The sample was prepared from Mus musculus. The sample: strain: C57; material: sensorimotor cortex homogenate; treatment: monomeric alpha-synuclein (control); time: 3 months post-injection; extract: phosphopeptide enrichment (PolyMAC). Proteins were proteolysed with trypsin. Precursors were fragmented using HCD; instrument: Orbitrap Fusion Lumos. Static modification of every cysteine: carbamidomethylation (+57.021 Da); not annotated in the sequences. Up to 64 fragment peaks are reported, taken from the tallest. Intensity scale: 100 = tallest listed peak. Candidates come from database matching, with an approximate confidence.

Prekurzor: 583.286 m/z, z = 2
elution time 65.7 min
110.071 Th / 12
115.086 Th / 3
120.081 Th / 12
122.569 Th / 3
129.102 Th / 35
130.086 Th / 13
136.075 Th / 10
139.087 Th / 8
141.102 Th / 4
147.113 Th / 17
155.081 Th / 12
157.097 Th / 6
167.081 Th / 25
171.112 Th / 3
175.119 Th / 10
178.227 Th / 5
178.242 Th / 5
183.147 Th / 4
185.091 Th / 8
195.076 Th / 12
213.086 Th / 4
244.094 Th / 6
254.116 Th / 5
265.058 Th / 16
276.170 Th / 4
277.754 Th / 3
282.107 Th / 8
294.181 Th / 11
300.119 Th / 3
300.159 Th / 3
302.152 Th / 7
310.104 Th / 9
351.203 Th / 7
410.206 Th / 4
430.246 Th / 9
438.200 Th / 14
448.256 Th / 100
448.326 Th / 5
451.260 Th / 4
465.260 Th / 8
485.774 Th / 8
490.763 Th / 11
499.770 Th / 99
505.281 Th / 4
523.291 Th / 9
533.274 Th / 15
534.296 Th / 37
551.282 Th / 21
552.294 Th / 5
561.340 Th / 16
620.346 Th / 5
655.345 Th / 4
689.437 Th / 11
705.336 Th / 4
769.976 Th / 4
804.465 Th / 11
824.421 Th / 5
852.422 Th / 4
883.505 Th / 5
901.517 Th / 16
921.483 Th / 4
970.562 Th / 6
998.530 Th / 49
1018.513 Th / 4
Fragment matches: 147.113 is y1, 294.181 is y2, 351.203 is y3, 448.256 is y4, 561.340 is y5, 689.437 is y6, 804.465 is y7, 901.517 is y8, 451.260 is y8^2+, 265.058 is b2, 129.102 is y1-H2O, 130.086 is y1-NH3, 276.170 is y2-H2O, 430.246 is y4-H2O, 883.505 is y8-H2O, 485.774 is y9-H3PO4^2+, 167.081 is b2-H3PO4, 620.346 is b6-H3PO4, 921.483 is b9-H3PO4, 534.296 is parent-H3PO4^2+, 155.081 is int. PG, 185.091 is int. PD-CO, 213.086 is int. PD, 302.152 is int. PGF, 120.081 is imm F
Potential peptides:
1) PS[Phospho]PDKLPGFK, 99%
Modifications: phosphorylation on S2; Monoisotopic mass: 1164.5580 Da; Intensity explained: 50%; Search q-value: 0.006; Source protein: Ubiquitin-like modifier-activating enzyme 1 (Uba1, Q02053); Organism: Mus musculus; Neutral mass: 1164.557 Da; Peptide ends: one end was not made by the enzyme; Order not fixed by the main ion series: P1-S2